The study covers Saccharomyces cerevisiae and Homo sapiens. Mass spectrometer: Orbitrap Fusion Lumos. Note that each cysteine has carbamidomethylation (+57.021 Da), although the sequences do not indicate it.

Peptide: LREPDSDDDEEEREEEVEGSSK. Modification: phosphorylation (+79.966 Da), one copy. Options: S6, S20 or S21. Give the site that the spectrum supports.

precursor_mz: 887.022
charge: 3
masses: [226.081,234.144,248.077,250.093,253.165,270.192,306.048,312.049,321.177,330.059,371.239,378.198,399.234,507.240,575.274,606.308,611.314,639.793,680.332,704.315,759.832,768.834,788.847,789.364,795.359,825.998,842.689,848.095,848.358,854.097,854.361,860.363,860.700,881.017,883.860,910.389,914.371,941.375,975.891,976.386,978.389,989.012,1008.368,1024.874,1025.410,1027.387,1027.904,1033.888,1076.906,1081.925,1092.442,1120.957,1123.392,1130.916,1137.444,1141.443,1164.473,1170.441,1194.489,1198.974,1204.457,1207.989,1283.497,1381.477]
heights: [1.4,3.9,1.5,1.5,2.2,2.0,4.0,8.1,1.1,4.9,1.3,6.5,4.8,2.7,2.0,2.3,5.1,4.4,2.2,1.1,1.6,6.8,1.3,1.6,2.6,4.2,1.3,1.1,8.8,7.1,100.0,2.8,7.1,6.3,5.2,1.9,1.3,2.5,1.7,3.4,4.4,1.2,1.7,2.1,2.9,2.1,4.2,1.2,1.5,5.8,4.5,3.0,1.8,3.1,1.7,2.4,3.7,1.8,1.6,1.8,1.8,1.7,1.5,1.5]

S6 carries the modification: LREPDS[+79.9663]DDDEEEREEEVEGSSK. Judged by y4 at 378.198, y13++ at 768.834 and y15++ at 883.860, the fit is to S6 and not to S20. Putting the modification on S6 matches y4 at 378.198, y13++ at 768.834 and y15++ at 883.860; putting it on S21 does not.

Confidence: very high, 99%
Peak labels:
234.144: y2
321.177: y3
378.198: y4
507.240: y5
606.308: y6
575.274: y10++
639.793: y11++
704.315: y12++
768.834: y13++
883.860: y15++
941.375: y16++
1024.874: y17++
1130.916: y19++
270.192: b2
399.234: b3
611.314: b5
1008.368: b8
1123.392: b9
1381.477: b11
1076.906: b17++
1141.443: b18++
759.832: y13-H2O++
975.891: y17-H3PO4++
1081.925: y19-H3PO4++
253.165: b2-NH3
680.332: b6-H3PO4
795.359: b7-H3PO4
910.389: b8-H3PO4
1025.410: b9-H3PO4
1283.497: b11-H3PO4
978.389: b16-H3PO4++
1092.442: b18-H3PO4++
1120.957: b19-H3PO4++
1164.473: b20-H3PO4++
1204.457: b20-H2O++
1207.989: b21-H3PO4++
371.239: a3
854.361: parent-H3PO4+++
881.017: parent-H2O+++
976.386: y17-H3PO4++ M+1